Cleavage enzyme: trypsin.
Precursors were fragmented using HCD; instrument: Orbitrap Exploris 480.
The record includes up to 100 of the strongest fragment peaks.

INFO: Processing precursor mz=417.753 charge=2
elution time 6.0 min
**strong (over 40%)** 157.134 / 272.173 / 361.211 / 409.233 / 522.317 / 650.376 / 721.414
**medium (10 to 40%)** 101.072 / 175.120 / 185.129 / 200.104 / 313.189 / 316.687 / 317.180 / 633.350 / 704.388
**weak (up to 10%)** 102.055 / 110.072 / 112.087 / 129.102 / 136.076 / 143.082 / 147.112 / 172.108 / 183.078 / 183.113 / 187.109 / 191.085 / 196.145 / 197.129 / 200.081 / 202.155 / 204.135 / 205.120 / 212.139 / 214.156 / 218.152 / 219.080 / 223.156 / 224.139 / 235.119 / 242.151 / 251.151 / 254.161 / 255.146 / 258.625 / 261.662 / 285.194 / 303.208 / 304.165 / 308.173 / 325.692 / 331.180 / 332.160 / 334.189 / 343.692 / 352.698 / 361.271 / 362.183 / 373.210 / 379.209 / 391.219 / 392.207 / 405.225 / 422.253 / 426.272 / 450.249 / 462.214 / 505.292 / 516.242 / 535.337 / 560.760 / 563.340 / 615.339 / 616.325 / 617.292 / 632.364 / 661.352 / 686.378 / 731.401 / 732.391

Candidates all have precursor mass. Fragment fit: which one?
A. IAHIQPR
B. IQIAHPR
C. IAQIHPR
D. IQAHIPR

C. Matched fragment ions of the b and y series: 8 for A, 8 for B, 12 for C and 10 for D.

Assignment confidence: confident, 99%
Peak labels: Q immonium = 101.072; H immonium = 110.072; R-NH3 immonium = 112.087; a2 = 157.134; int AQ-CO = 172.108; y1 = 175.120; b2 = 185.129; int AQ = 200.104; int QI-CO = 214.156; int IH-CO = 223.156; int HP = 235.119; int QI = 242.151; int IH = 251.151; y2-H2O = 254.161; y2-NH3 = 255.146; y4 2+ = 261.662; y2 = 272.173; a3 = 285.194; b3 = 313.189; y5-NH3 2+ = 317.180; y5 2+ = 325.692; y6-NH3 2+ = 352.698; y6 2+ = 361.211; int QIH = 379.209; y3-NH3 = 392.207; y3 = 409.233; b4 = 426.272; int AQIH = 450.249; y4-NH3 = 505.292; y4 = 522.317; y5-NH3 = 633.350; y5 = 650.376; y6-NH3 = 704.388; y6 = 721.414